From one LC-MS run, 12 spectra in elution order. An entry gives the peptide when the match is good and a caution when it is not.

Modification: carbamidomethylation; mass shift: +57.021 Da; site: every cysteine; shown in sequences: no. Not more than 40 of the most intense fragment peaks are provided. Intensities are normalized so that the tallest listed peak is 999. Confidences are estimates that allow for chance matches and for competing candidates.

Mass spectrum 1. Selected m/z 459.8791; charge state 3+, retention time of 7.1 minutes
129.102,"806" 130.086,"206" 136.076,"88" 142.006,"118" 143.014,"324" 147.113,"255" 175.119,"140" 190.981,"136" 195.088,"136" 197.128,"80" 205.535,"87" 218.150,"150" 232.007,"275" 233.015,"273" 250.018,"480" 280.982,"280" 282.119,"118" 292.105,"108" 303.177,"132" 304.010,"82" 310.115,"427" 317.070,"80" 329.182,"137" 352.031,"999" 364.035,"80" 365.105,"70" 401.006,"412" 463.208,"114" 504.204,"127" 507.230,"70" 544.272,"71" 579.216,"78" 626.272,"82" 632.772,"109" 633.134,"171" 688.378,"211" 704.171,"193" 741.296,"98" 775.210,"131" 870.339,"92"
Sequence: LKEHEDYCGAR 90%
Elemental formula: C57H88N18O20S
Protein: TRAF-type zinc finger domain-containing protein 1 (TRAFD1, O14545)
Measured neutral mass: 1376.615 Da
Fragment annotation:
Imm-Y	136.076
y1	175.119
y3	303.177
y4	463.208
y8^2	504.204
y5	626.272
y10^2	632.772
y6	741.296
y7	870.339

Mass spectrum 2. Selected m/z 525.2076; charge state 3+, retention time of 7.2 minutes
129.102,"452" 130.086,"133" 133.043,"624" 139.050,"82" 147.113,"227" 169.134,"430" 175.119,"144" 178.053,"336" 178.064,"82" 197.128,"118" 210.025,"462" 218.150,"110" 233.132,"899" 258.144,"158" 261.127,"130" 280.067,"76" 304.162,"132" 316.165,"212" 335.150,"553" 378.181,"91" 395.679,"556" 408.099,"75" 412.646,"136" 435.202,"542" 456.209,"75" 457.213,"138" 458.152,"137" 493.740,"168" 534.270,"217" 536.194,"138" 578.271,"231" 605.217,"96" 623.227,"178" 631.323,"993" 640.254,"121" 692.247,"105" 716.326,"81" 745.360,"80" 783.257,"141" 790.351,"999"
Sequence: KSCCSCCPVGCAK 99%
Elemental formula: C58H100N20O21S5
Measured neutral mass: 1572.601 Da
Fragment annotation:
y1-H2O	129.102
y1-NH3	130.086
Imm-C(cam)	133.043
y1	147.113
y2	218.150
y6^2	316.165
y3	378.181
internal SCC	408.099
y4	435.202
y5	534.270
b4	536.194
b5-H2O	605.217
b5	623.227
y6	631.323
b6	783.257

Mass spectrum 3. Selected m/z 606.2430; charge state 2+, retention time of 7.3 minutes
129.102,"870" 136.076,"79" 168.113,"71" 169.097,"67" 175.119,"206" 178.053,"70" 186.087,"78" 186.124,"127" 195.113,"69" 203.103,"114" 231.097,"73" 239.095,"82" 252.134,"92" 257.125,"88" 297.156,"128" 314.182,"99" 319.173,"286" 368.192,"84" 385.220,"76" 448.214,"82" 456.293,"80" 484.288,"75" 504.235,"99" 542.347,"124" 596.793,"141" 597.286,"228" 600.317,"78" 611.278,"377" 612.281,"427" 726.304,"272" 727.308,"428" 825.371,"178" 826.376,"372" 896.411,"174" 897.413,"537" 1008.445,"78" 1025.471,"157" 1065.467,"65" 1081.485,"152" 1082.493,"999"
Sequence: TEDNM[+15.9949]GGCGVR 60%
Measured neutral mass: 1210.471 Da
Fragment annotation:
y1	175.119
a2	203.103
b2	231.097
y3-NH3	314.182

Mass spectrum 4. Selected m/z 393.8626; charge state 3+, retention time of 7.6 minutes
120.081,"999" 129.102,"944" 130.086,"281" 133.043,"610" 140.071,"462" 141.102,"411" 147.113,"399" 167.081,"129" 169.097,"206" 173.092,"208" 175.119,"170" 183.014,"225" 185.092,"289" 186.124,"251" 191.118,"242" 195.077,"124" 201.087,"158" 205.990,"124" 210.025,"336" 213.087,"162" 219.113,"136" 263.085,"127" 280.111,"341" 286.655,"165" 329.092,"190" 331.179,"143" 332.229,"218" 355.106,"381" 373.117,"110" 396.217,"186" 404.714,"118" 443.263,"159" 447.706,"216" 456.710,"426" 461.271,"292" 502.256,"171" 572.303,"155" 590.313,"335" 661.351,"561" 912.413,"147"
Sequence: VPAPCHYAHK 60%
Measured neutral mass: 1178.566 Da
Fragment annotation:
y1-H2O	129.102
y1-NH3	130.086
Imm-C(cam)	133.043
y1	147.113
y7^2	456.710
y7	912.413

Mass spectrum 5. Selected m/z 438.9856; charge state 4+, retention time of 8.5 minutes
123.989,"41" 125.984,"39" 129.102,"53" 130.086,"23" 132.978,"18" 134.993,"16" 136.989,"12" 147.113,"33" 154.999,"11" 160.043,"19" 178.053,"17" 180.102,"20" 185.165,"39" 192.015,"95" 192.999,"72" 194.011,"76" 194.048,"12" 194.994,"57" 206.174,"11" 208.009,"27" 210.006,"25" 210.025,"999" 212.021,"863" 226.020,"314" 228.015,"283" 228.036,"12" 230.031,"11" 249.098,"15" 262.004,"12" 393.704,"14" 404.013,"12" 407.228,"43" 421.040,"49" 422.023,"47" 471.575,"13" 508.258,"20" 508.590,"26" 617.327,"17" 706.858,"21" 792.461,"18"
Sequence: VIQHQSMHSGLKPYK 90%
Elemental formula: C78H125N23O21S
Protein: Zinc finger protein 840 (ZNF840P, A6NDX5)
Measured neutral mass: 1751.913 Da
Fragment annotation:
y1-H2O	129.102
y1-NH3	130.086
y1	147.113
a2	185.165
y3	407.228
y12^3	471.575
y12^2	706.858
y7	792.461

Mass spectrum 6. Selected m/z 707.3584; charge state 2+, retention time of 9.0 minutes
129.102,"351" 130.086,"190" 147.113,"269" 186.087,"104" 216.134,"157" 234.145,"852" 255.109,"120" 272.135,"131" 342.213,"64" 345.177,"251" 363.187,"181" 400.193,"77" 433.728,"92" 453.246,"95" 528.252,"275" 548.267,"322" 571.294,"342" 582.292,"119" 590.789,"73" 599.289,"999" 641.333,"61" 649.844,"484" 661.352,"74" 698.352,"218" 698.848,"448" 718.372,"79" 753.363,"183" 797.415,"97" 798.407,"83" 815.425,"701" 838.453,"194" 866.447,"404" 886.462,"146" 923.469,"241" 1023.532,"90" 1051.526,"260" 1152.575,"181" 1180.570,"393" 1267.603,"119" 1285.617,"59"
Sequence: DRQQAPGLGQESK 99%
Elemental formula: C57H96N20O22
Protein: Transducin-like enhancer protein 6 (TLE6, Q9H808)
Measured neutral mass: 1412.702 Da
Fragment annotation:
y1-H2O	129.102
y1-NH3	130.086
y1	147.113
internal GQ	186.087
y2-H2O	216.134
y2	234.145
b2-NH3	255.109
b2	272.135
y3-H2O	345.177
y3	363.187
b3	400.193
b8^2	433.728
internal PGLGQ	453.246
b4	528.252
y5	548.267
a5	571.294
b11^2	590.789
b5	599.289
y12-NH3^2	641.333
y12^2	649.844
y6	661.352
parent-H2O^2	698.352
parent-NH3^2	698.848
y7	718.372
b7	753.363
y8-H2O	797.415
y8	815.425
a8	838.453
b8	866.447
y9	886.462
b9	923.469
a10	1023.532
b10	1051.526
a11	1152.575
b11	1180.570
b12	1267.603

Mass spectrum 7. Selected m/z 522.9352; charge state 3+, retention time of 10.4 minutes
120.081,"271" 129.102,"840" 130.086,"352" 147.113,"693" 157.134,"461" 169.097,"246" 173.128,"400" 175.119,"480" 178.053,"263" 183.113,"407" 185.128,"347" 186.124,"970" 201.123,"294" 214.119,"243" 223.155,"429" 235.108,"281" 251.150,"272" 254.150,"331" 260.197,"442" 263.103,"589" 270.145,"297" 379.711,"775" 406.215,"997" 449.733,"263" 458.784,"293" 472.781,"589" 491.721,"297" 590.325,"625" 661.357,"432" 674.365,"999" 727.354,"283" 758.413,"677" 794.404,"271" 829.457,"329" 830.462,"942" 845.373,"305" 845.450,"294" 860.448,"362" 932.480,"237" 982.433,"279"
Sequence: LSASLLHSHDTETR 90%
Elemental formula: C65H107N21O24
Protein: Guanine nucleotide-exchange factor SEC12 (PREB, Q9HCU5)
Measured neutral mass: 1565.784 Da
Fragment annotation:
a2	173.128
y1	175.119
b2-H2O	183.113
b2	201.123
b3-H2O	254.150
y8^2	491.721
y13^2	727.354
y7	845.373
y8	982.433

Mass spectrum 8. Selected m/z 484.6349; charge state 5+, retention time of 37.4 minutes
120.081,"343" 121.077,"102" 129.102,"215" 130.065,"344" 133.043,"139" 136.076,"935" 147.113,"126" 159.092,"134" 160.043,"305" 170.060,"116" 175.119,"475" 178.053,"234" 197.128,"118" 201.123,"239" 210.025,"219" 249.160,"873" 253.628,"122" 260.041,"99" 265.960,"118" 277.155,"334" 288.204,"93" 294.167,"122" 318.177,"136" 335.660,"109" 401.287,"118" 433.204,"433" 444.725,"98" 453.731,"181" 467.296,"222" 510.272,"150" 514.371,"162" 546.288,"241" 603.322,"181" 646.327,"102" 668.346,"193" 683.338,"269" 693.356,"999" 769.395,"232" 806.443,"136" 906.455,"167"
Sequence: ITHCWQDLCSVLHTNEHLR 90%
Elemental formula: C103H159N33O31S2
Protein: NACHT, LRR and PYD domains-containing protein 14 (NLRP14, Q86W24)
Measured neutral mass: 2418.138 Da
Fragment annotation:
Imm-C(cam)	133.043
Imm-W	159.092
y1	175.119
b2-H2O	197.128
y2	288.204
y7-H2O^2	444.725
y7^2	453.731
y8^2	510.272
y10^2	603.322
y5	668.346
y11^2	683.338
y6	769.395
y7	906.455

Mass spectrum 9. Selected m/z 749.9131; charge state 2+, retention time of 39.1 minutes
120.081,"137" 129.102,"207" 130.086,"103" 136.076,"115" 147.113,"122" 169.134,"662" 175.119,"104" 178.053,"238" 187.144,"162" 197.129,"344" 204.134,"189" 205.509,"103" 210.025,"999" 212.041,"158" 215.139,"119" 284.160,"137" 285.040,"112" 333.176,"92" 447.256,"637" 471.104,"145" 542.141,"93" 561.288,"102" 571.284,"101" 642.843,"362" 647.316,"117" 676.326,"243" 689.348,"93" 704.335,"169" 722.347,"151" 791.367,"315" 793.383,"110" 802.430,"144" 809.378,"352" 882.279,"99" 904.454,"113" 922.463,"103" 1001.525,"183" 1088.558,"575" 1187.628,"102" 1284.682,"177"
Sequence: LTPVSAQLQDIEGK 99%
Elemental formula: C65H111N17O23
Protein: Cytochrome P450 20A1 (CYP20A1, Q6UW02)
Measured neutral mass: 1497.812 Da
Fragment annotation:
y1-H2O	129.102
y1-NH3	130.086
y1	147.113
a2	187.144
b2-H2O	197.129
y2	204.134
b2	215.139
internal PVS	284.160
y3	333.176
y5	561.288
y12^2	642.843
y6	689.348
y7	802.430
y9	1001.525
y10	1088.558
y11	1187.628
y12	1284.682

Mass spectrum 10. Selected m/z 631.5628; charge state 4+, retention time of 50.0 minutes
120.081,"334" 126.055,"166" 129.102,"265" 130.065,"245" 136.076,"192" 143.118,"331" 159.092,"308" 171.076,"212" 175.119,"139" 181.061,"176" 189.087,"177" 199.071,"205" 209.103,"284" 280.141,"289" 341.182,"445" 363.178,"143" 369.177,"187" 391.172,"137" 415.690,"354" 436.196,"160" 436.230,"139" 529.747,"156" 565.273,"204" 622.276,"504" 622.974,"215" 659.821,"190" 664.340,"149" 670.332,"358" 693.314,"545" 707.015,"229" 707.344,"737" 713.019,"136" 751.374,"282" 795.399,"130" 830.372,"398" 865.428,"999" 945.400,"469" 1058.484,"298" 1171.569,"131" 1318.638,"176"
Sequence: ESGLQAAHPNSIFLIDHAWTCR 99%
Elemental formula: C111H167N33O33S
Protein: Tubulin--tyrosine ligase-like protein 12 (TTLL12, Q14166)
Measured neutral mass: 2522.222 Da
Fragment annotation:
Imm-F	120.081
Imm-W	159.092
y1	175.119
a2	189.087
b2-H2O	199.071
internal AH	209.103
internal AAH	280.141
b4-H2O	369.177
y6^2	415.690
y3	436.196
y8^2	529.747
y4	622.276
y15^3	622.974
y10^2	659.821
y17^3	670.332
y5	693.314
y18^3	713.019
y12-NH3^2	751.374
y6	830.372
y14^2	865.428
y7	945.400
y8	1058.484
y9	1171.569
y10	1318.638

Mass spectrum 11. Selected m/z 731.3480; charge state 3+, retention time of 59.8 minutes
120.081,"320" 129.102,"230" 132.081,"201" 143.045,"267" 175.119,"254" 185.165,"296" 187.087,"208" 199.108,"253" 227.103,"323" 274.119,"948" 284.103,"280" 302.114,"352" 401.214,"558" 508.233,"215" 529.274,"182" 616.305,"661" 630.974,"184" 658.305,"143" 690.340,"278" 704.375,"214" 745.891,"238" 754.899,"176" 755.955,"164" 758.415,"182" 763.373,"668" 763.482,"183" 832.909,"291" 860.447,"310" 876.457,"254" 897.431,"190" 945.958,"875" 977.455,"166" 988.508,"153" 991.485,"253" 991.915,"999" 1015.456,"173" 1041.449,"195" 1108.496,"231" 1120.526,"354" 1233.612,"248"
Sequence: DWPESSEKIEDIFSQPER 99%
Elemental formula: C96H142N24O35
Protein: NACHT, LRR and PYD domains-containing protein 9 (NLRP9, Q7RTR0)
Measured neutral mass: 2191.022 Da
Fragment annotation:
Imm-F	120.081
y1	175.119
internal PE-CO	199.108
internal PE	227.103
a2	274.119
b2-H2O	284.103
b2	302.114
y3	401.214
y4	529.274
y5	616.305
y16^3	630.974
internal PESSEK	658.305
y6	763.373
y14^2	832.909
y7	876.457
y15^2	897.431
y16^2	945.958
y8	991.485
y9	1120.526
y10	1233.612

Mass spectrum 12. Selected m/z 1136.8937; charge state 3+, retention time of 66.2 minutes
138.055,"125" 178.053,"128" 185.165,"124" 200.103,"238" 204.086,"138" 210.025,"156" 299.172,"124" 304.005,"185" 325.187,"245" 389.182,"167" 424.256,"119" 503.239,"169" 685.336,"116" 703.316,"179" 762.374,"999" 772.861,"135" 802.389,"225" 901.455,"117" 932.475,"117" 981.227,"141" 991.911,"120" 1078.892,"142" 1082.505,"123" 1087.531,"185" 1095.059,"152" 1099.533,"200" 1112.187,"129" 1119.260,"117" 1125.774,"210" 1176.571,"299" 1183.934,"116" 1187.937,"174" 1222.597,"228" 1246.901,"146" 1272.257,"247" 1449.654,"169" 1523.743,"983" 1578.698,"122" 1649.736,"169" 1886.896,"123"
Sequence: QAVMSAQHFVSTEQVELPGPGQWVVAECPAR 90%
Elemental formula: C149H230N42O46S2
Protein: L-fucose kinase (FCSK, Q8N0W3)
Measured neutral mass: 3407.659 Da
Fragment annotation:
b2	200.103
b3	299.172
internal AVMS	389.182
y4	503.239
y12^2	685.336
y6	703.316
y14^2	762.374
b14^2	772.861
y7	802.389
y8	901.455
b10-NH3	1082.505
y9	1087.531
b10	1099.533
y14	1523.743
Further peaks fit a co-eluting peptide: AQPVQVAEGSEPDGFWEALGGK (2+), giving y11 1176.571, y14 1449.654, y15 1578.698, y16 1649.736

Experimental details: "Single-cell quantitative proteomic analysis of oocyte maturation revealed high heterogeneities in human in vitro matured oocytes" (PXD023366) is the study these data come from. The sample originates from Homo sapiens. The sample: material: oocyte (single cell); time: metaphase II; treatment: in vitro maturation. The peptides result from digestion with trypsin. Instrument and fragmentation method: Q Exactive HF, HCD.